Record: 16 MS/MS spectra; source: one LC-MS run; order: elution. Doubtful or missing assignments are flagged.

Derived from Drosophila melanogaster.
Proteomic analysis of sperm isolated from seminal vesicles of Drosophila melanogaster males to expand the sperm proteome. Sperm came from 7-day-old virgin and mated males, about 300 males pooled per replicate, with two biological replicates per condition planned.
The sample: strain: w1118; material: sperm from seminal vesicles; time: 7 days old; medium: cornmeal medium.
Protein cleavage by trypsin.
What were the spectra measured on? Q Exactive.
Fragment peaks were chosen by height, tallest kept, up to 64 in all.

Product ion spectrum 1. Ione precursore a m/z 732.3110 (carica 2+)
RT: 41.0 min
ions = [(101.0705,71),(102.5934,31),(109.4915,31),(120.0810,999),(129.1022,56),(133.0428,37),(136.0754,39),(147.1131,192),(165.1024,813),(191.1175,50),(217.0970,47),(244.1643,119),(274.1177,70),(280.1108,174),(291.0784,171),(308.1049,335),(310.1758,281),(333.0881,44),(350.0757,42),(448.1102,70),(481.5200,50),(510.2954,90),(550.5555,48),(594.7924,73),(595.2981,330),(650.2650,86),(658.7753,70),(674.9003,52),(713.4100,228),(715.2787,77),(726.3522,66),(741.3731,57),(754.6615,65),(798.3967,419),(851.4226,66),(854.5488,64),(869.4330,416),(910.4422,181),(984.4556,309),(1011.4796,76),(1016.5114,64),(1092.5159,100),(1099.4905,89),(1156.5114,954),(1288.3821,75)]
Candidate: FC[+57.0215]GN[+0.9840]DAGSGSTVYK (almost certain)
Bonds covered: 10 of 13; Taxon: Drosophila melanogaster; Precursor neutral mass: 1462.607 Da
Fragment assignments: 147.1131 = y1, 310.1758 = y2, 510.2954 = y4, 741.3731 = y7, 798.3967 = y8, 869.4330 = y9, 984.4556 = y10, 1099.4905 = y11, 1156.5114 = y12, 658.7753 = y13^2+, 308.1049 = b2, 129.1022 = y1-H2O, 851.4226 = y9-H2O, 650.2650 = y13-NH3^2+, 280.1108 = a2, 333.0881 = int C[+57.0215]GN[+0.9840], 448.1102 = int C[+57.0215]GN[+0.9840]D, 120.0810 = immonium F, 133.0428 = immonium C(cam), 136.0754 = immonium Y

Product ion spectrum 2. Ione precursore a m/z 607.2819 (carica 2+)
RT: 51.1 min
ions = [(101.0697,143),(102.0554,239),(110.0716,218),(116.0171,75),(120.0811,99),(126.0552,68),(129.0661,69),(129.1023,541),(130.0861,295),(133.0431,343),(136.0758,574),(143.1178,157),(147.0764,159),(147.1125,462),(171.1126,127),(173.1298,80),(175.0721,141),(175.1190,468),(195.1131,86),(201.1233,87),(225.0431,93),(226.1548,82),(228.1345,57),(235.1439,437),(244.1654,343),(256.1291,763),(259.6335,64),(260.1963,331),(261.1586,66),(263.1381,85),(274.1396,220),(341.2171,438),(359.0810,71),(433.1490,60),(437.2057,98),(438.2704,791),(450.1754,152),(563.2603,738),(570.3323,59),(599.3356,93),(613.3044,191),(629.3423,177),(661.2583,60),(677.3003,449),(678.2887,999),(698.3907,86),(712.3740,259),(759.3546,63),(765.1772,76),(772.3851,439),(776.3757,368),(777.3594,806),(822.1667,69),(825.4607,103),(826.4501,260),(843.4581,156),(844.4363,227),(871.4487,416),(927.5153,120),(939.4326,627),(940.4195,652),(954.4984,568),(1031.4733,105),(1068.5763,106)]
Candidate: SSVYVN[+0.9840]LC[+57.0215]DR (highly likely)
Bonds covered: 7 of 9; Precursor neutral mass: 1212.549 Da
Fragment assignments: 175.1190 = y1, 450.1754 = y3, 563.2603 = y4, 678.2887 = y5, 777.3594 = y6, 940.4195 = y7, 175.0721 = b2, 274.1396 = b3, 437.2057 = b4, 433.1490 = y3-NH3, 661.2583 = y5-NH3, 256.1291 = b3-H2O, 147.0764 = a2, 133.0431 = immonium C(cam), 136.0758 = immonium Y

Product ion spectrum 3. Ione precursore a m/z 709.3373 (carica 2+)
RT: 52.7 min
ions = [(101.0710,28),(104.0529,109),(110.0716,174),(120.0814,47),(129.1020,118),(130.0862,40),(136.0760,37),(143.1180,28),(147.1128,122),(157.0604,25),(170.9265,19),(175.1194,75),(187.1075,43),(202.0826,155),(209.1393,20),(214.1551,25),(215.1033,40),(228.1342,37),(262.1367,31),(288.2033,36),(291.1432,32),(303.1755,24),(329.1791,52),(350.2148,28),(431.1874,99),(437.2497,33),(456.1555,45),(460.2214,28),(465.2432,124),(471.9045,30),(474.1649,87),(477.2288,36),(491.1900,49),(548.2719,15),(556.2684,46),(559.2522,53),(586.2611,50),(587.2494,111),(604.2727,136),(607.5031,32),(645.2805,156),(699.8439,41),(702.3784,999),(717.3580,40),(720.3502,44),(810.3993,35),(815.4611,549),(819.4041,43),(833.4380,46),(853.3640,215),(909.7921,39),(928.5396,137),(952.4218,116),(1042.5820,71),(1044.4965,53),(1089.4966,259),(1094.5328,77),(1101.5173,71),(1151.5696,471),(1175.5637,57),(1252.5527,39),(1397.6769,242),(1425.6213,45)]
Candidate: DVIHVNFDENSK with an M+1 precursor (almost certain)
Bonds covered: 6 of 11; Precursor neutral mass: 1416.660 Da (M+1 peak)
Fragment assignments: 147.1128 = y1, 477.2288 = y4, 853.3640 = y7, 952.4218 = y8, 1089.4966 = y9, 215.1033 = b2, 465.2432 = b4, 129.1020 = y1-H2O, 130.0862 = y1-NH3, 1252.5527 = b11-H2O, 187.1075 = a2, 437.2497 = a4, 699.8439 = precursor-H2O^2+, 350.2148 = int VIH, 110.0716 = immonium H, 120.0814 = immonium F

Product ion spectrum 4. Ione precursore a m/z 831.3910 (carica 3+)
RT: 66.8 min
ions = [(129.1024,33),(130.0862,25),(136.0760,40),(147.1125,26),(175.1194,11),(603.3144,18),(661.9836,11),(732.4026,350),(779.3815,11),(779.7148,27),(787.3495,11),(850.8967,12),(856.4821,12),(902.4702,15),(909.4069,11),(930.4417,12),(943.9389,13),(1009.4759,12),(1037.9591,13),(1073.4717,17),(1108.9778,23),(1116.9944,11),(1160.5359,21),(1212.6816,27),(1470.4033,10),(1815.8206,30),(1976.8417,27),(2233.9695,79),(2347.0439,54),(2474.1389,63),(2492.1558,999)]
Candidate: no peptide assigned
Precursor neutral mass: 2491.151 Da

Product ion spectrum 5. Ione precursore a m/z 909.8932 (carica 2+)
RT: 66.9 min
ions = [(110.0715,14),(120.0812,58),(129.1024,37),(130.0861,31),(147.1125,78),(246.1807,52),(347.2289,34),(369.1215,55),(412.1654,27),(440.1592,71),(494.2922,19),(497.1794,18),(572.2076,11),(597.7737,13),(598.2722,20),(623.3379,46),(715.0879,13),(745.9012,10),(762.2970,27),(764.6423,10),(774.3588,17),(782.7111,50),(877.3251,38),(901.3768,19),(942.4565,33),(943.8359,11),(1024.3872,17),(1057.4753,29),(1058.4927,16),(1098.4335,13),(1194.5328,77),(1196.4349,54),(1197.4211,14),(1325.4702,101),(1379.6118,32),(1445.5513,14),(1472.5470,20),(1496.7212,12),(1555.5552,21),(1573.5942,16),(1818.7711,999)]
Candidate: C[+39.9949]AGPAGQHDFGDEFTVK (more likely than not)
Precursor neutral mass: 1817.772 Da
Fragment assignments: 147.1125 = y1, 246.1807 = y2, 347.2289 = y3, 494.2922 = y4, 623.3379 = y5, 942.4565 = y8, 1057.4753 = y9, 1194.5328 = y10, 597.7737 = y10^2+, 1379.6118 = y12, 774.3588 = y14^2+, 369.1215 = b4, 440.1592 = b5, 497.1794 = b6, 762.2970 = b8, 877.3251 = b9, 1024.3872 = b10, 1196.4349 = b12, 1325.4702 = b13, 1472.5470 = b14, 1573.5942 = b15, 129.1024 = y1-H2O, 130.0861 = y1-NH3, 412.1654 = a5, 901.3768 = precursor-NH3^2+, 1818.7711 = precursor, 110.0715 = immonium H, 120.0812 = immonium F

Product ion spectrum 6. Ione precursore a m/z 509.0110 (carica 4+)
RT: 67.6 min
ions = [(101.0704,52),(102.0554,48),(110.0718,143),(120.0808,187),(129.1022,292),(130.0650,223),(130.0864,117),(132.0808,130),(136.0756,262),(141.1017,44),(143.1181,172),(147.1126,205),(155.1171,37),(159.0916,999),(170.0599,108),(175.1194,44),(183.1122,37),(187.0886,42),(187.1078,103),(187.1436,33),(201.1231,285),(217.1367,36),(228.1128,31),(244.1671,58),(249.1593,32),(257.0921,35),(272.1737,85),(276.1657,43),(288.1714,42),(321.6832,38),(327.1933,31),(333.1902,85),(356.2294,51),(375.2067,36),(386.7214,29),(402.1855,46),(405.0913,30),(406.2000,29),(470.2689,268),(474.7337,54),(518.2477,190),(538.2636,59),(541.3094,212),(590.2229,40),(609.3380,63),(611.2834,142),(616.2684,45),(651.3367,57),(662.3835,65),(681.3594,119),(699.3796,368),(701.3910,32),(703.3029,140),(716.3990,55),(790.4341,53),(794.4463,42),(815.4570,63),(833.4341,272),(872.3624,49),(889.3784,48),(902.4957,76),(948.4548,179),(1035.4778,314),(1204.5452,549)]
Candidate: KAVGGGATGIWSN[+0.9840]SHYIWK (almost certain)
Bonds covered: 12 of 18; Taxon: Drosophila melanogaster; Precursor neutral mass: 2032.015 Da
Fragment assignments: 147.1126 = y1, 333.1902 = y2, 609.3380 = y4, 833.4341 = y6, 948.4548 = y7, 474.7337 = y7^2+, 1035.4778 = y8, 518.2477 = y8^2+, 611.2834 = y9^2+, 356.2294 = b4, 470.2689 = b6, 541.3094 = b7, 321.6832 = b8^2+, 699.3796 = b9, 129.1022 = y1-H2O, 130.0864 = y1-NH3, 1204.5452 = y9-NH3, 183.1122 = b2-NH3, 141.1017 = b3-H2O^2+, 681.3594 = b9-H2O, 794.4463 = b10-H2O, 110.0718 = immonium H, 136.0756 = immonium Y, 159.0916 = immonium W

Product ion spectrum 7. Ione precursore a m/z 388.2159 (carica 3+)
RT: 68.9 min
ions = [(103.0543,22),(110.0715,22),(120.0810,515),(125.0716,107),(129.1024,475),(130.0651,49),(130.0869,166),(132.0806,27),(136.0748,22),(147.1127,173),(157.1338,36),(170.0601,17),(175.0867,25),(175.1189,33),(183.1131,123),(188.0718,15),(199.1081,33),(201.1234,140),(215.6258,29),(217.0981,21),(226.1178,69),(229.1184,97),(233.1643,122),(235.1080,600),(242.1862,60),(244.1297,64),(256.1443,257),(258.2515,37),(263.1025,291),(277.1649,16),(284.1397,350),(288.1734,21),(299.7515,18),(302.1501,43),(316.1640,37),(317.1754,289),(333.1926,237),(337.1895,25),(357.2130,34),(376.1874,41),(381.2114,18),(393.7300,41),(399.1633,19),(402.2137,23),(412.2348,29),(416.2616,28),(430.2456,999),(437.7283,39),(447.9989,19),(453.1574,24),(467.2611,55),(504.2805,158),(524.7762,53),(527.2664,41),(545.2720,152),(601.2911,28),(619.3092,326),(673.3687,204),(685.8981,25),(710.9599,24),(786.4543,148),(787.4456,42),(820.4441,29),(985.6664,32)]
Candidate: LDFLKDPWK with an M+1 precursor (almost certain)
Bonds covered: 8 of 8; Taxon: Drosophila melanogaster; Precursor neutral mass: 1161.626 Da (M+1 peak)
Fragment assignments: 147.1127 = y1, 333.1926 = y2, 430.2456 = y3, 215.6258 = y3^2+, 545.2720 = y4, 673.3687 = y5, 337.1895 = y5^2+, 786.4543 = y6, 393.7300 = y6^2+, 467.2611 = y7^2+, 524.7762 = y8^2+, 229.1184 = b2, 376.1874 = b3, 129.1024 = y1-H2O, 130.0869 = y1-NH3, 316.1640 = y2-NH3, 412.2348 = y3-H2O, 527.2664 = y4-H2O, 201.1234 = a2, 235.1080 = int DF-CO, 242.1862 = int LK, 244.1297 = int KD, 256.1443 = int PW-CO, 263.1025 = int DF, 284.1397 = int PW, 357.2130 = int LKD, 504.2805 = int DFLK, 120.0810 = immonium F

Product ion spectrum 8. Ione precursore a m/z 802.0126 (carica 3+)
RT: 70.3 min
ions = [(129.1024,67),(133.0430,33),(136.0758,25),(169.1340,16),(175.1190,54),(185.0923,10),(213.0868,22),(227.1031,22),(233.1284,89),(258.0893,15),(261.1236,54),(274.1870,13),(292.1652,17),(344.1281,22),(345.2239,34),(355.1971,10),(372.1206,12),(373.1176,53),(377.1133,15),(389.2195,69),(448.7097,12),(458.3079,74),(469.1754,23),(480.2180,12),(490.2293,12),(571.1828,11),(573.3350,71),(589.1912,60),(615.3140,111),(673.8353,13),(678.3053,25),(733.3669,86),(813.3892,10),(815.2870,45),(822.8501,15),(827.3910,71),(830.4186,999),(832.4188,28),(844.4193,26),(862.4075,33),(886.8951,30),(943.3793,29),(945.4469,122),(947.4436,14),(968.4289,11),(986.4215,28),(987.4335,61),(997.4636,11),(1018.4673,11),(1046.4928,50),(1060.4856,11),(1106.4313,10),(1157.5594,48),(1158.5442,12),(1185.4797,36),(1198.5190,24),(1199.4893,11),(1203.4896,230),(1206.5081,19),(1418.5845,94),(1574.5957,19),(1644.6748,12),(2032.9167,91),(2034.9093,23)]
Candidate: C[+39.9949]DIPYKPEPDC[+57.0215]TDPC[+57.0215]DLAVR (more likely than not)
Precursor neutral mass: 2403.016 Da
Fragment assignments: 175.1190 = y1, 274.1870 = y2, 345.2239 = y3, 458.3079 = y4, 573.3350 = y5, 733.3669 = y6, 830.4186 = y7, 945.4469 = y8, 1046.4928 = y9, 1206.5081 = y10, 1418.5845 = y12, 1644.6748 = y14, 822.8501 = y14^2+, 886.8951 = y15^2+, 968.4289 = y16^2+, 2032.9167 = y17, 678.3053 = y17^3+, 372.1206 = b3, 469.1754 = b4, 986.4215 = b8, 1198.5190 = b10, 1574.5957 = b13, 813.3892 = y7-NH3, 344.1281 = a3, 185.0923 = int PD-CO, 213.0868 = int PD, 227.1031 = int PE, 233.1284 = int PY-CO, 258.0893 = int PC[+57.0215], 261.1236 = int PY, 292.1652 = int YK, 355.1971 = int KPE, 373.1176 = int PDC[+57.0215], 377.1133 = int DC[+57.0215]T, 389.2195 = int PYK, 589.1912 = int PDC[+57.0215]TD, 615.3140 = int PYKPE, 133.0430 = immonium C(cam), 136.0758 = immonium Y

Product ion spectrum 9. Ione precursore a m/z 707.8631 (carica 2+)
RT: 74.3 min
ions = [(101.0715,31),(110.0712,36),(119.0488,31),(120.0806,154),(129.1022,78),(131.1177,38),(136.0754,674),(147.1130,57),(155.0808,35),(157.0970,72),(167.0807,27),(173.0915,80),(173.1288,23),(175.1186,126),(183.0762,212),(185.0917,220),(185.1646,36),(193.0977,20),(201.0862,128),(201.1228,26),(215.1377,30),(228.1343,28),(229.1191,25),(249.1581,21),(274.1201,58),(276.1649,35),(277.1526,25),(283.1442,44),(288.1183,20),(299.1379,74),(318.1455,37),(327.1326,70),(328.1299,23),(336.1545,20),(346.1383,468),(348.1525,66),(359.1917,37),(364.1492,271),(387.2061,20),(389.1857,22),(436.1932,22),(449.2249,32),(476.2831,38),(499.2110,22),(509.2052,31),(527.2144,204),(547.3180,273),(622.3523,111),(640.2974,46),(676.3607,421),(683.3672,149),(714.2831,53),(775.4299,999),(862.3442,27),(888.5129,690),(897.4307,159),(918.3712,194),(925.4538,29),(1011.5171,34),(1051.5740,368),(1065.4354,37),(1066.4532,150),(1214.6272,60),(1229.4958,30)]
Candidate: [+42.0106]-ASYYIVEASLTR (more likely than not)
Precursor neutral mass: 1413.712 Da
Fragment assignments: 175.1186 = y1, 276.1649 = y2, 476.2831 = y4, 547.3180 = y5, 676.3607 = y6, 775.4299 = y7, 888.5129 = y8, 1051.5740 = y9, 1214.6272 = y10, 201.0862 = b2, 364.1492 = b3, 527.2144 = b4, 640.2974 = b5, 183.0762 = b2-H2O, 346.1383 = b3-H2O, 509.2052 = b4-H2O, 173.0915 = a2, 336.1545 = a3, 173.1288 = int SL-CO, 201.1228 = int SL, 215.1377 = int LT, 229.1191 = int VE, 249.1581 = int YI-CO, 277.1526 = int YI, 288.1183 = int EAS, 299.1379 = int YY-CO, 327.1326 = int YY, 136.0754 = immonium Y

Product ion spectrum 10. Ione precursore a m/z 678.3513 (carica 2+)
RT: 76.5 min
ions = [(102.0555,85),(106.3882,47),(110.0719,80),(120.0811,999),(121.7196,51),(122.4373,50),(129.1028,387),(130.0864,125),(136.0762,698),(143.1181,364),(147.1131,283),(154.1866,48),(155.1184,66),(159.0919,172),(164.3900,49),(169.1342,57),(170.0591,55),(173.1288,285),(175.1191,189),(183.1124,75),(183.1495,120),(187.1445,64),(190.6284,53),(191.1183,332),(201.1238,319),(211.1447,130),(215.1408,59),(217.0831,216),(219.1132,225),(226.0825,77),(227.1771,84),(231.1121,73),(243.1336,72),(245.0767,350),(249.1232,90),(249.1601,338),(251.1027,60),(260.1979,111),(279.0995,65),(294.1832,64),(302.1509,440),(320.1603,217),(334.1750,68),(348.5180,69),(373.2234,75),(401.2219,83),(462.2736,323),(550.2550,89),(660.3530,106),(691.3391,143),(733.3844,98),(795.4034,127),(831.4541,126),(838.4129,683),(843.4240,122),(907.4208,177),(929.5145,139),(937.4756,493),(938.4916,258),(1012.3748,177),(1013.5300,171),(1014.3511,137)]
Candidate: AFTVVFNN[+0.9840]AMLK (more likely than not); or AFTVVFN[+0.9840]NAMLK (less likely)
Localization is not certain.
Taxon: Drosophila melanogaster; Precursor neutral mass: 1354.688 Da
Fragment assignments (top candidate): 147.1131 = y1, 260.1979 = y2, 462.2736 = y4, 691.3391 = y6, 838.4129 = y7, 937.4756 = y8, 219.1132 = b2, 320.1603 = b3, 129.1028 = y1-H2O, 130.0864 = y1-NH3, 302.1509 = b3-H2O, 401.2219 = b4-H2O, 191.1183 = a2, 120.0811 = immonium F

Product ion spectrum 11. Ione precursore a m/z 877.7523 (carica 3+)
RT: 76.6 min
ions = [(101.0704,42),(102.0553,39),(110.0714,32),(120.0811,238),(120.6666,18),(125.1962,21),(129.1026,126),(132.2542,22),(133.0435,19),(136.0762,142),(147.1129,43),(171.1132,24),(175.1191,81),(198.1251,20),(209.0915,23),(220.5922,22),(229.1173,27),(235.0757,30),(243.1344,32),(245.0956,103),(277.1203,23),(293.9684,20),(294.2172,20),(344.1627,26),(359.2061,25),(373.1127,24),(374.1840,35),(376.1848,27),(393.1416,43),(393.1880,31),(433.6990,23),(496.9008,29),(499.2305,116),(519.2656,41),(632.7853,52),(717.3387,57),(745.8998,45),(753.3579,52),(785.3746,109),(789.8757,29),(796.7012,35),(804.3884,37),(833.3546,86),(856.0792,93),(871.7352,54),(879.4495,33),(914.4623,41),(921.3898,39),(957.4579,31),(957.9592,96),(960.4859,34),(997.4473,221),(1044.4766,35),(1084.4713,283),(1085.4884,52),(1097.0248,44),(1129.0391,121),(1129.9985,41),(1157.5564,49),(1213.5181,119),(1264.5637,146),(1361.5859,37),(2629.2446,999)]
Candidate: KNMPM[+15.9949]VPTLELFESPDHEGWTR with an M+1 precursor (highly likely); or KNMP[+15.9949]MVPTLELFESPDHEGWTR with an M+1 precursor (less likely)
Localization is not certain.
Bonds covered: 10 of 21; Taxon: Drosophila melanogaster; Precursor neutral mass: 2630.235 Da (M+1 peak)
Fragment assignments (top candidate): 175.1191 = y1, 519.2656 = y4, 785.3746 = y6, 393.1880 = y6^2+, 997.4473 = y8, 499.2305 = y8^2+, 1084.4713 = y9, 1213.5181 = y10, 957.4579 = y16^2+, 1129.0391 = y19^2+, 796.7012 = y20^3+, 374.1840 = b3, 717.3387 = b6, 1157.5564 = b10, 856.0792 = precursor-CH4SO^3+, 871.7352 = precursor-NH3^3+, 344.1627 = int PM[+15.9949]V, 102.0553 = immonium E, 110.0714 = immonium H, 120.0811 = immonium F, 957.9592 = y16^2+ isotope

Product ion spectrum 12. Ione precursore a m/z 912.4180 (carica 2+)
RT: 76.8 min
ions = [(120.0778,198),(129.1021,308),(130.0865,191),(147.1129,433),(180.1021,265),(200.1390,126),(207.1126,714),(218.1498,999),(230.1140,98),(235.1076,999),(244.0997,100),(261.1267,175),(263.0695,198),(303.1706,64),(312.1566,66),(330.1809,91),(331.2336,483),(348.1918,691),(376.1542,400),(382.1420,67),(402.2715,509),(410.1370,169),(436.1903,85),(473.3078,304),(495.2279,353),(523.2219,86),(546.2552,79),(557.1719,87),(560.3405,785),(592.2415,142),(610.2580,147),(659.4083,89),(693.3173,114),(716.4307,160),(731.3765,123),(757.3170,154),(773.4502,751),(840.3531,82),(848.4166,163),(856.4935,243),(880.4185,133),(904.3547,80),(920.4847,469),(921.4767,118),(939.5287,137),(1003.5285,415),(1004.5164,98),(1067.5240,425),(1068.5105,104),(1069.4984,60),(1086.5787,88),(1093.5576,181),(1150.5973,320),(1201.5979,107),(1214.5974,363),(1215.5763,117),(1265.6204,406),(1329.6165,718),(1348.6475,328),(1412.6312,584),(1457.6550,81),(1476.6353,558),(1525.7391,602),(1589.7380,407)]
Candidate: SFLM[+15.9949]DFMM[+31.9898]GGVSAAIAK (more likely than not); or SFLM[+15.9949]DFM[+31.9898]MGGVSAAIAK (less likely)
Localization is not certain.
Taxon: Drosophila melanogaster; Precursor neutral mass: 1822.821 Da
Fragment assignments (top candidate): 147.1129 = y1, 218.1498 = y2, 331.2336 = y3, 402.2715 = y4, 473.3078 = y5, 560.3405 = y6, 659.4083 = y7, 716.4307 = y8, 773.4502 = y9, 1067.5240 = y11, 1214.5974 = y12, 1329.6165 = y13, 1589.7380 = y15, 235.1076 = b2, 348.1918 = b3, 495.2279 = b4, 610.2580 = b5, 757.3170 = b6, 129.1021 = y1-H2O, 130.0865 = y1-NH3, 200.1390 = y2-H2O, 1525.7391 = y15-CH4SO, 330.1809 = b3-H2O, 546.2552 = b5-CH4SO, 592.2415 = b5-H2O, 207.1126 = a2, 880.4185 = precursor-CH4SO^2+, 230.1140 = int SAA, 261.1267 = int LM[+15.9949], 263.0695 = int M[+15.9949]D, 376.1542 = int LM[+15.9949]D, 410.1370 = int M[+15.9949]DF, 523.2219 = int FLM[+15.9949]D, 557.1719 = int DFMM[+31.9898]

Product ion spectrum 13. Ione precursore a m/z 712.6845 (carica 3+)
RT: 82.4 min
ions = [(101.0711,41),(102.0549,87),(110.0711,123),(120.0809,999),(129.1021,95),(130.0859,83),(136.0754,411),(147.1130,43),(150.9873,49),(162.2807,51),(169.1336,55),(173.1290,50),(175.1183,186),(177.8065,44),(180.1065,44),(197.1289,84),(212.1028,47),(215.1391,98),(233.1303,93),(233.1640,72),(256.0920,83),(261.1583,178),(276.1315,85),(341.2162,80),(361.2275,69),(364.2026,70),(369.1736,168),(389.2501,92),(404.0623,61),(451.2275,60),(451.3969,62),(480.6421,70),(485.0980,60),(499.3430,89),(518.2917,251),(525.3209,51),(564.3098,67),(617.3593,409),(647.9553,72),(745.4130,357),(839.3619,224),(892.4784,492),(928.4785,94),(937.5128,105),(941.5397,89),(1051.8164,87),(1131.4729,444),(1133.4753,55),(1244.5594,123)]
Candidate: [+42.0106]-LASHIC[+57.0215]DYELFQVEITR (about even)
Precursor neutral mass: 2135.032 Da
Fragment assignments: 175.1183 = y1, 389.2501 = y3, 518.2917 = y4, 617.3593 = y5, 745.4130 = y6, 892.4784 = y7, 451.2275 = b4, 564.3098 = b5, 839.3619 = b7, 1131.4729 = b9, 1244.5594 = b10, 364.2026 = y6-H2O^2+, 197.1289 = int IT-H2O, 215.1391 = int IT, 233.1640 = int LF-CO, 261.1583 = int LF, 276.1315 = int FQ, 101.0711 = immonium Q, 102.0549 = immonium E, 110.0711 = immonium H, 120.0809 = immonium F, 136.0754 = immonium Y

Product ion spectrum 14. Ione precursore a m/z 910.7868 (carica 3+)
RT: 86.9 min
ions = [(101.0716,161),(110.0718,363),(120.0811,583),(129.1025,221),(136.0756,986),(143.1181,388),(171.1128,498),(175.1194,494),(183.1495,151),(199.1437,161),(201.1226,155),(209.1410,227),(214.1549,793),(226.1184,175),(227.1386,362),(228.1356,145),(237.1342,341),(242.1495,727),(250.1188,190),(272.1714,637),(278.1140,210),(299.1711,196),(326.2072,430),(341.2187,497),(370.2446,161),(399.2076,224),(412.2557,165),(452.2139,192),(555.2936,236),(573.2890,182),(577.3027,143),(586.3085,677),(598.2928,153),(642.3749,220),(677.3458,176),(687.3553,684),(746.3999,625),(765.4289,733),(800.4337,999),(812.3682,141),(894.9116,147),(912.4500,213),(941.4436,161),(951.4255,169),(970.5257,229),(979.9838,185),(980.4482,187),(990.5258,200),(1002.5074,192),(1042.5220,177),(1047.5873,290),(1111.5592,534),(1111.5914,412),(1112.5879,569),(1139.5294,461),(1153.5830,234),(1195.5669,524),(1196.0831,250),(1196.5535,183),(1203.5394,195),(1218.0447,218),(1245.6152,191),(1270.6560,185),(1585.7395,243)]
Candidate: APGVMVPIPQYPLYSATISEYGM[+15.9949]TK with an M+1 precursor (more likely than not)
Precursor neutral mass: 2729.339 Da (M+1 peak)
Fragment assignments: 452.2139 = y4, 1203.5394 = y11, 226.1184 = b3, 555.2936 = b6, 765.4289 = b8, 990.5258 = b10, 1153.5830 = b11, 129.1025 = y1-H2O, 101.0716 = immonium Q, 136.0756 = immonium Y

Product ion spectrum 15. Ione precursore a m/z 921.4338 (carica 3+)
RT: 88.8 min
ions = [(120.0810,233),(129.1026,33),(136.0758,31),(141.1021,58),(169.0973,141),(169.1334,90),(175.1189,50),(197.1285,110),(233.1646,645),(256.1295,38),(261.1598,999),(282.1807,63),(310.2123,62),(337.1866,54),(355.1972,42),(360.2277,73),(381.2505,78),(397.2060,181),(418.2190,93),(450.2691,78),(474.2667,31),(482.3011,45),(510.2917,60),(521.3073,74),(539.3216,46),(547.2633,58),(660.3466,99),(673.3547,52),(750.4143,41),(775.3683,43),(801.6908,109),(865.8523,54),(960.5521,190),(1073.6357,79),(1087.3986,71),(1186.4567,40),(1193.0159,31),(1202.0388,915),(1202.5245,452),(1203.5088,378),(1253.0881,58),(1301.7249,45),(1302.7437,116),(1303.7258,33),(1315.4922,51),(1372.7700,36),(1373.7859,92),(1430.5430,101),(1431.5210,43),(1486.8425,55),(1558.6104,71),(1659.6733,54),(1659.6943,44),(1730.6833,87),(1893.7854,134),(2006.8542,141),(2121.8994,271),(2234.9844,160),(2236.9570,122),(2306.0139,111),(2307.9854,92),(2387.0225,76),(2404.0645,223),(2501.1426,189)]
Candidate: no peptide assigned
Precursor neutral mass: 2761.280 Da

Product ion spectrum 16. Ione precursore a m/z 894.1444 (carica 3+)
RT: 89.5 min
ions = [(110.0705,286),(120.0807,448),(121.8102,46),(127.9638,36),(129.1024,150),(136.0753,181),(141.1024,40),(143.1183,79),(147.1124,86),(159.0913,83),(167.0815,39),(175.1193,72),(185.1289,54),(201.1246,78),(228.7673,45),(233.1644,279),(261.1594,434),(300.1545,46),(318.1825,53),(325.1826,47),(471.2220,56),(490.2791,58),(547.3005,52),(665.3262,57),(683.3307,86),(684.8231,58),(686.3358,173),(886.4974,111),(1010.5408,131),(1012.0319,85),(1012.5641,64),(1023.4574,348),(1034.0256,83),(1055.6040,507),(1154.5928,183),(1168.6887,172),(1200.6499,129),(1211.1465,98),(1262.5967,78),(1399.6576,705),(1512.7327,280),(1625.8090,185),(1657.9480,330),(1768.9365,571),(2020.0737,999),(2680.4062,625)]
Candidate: LFLSAEPAGDPAAHILPQGILESAIK with a sodium ion in place of a proton (+21.982 Da) (unlocalised) (about even)
Precursor neutral mass: 2679.411 Da
Fragment assignments: 147.1124 = y1, 547.3005 = y5, 1055.6040 = y10, 1168.6887 = y11, 1657.9480 = y16, 2020.0737 = y20, 1010.5408 = y20^2+, 261.1594 = b2, 1023.4574 = b10, 1262.5967 = b13, 1399.6576 = b14, 1512.7327 = b15, 1625.8090 = b16, 129.1024 = y1-H2O, 201.1246 = y4-NH3^2+, 233.1644 = a2, 2680.4062 = precursor, 185.1289 = int AI, 110.0705 = immonium H, 120.0807 = immonium F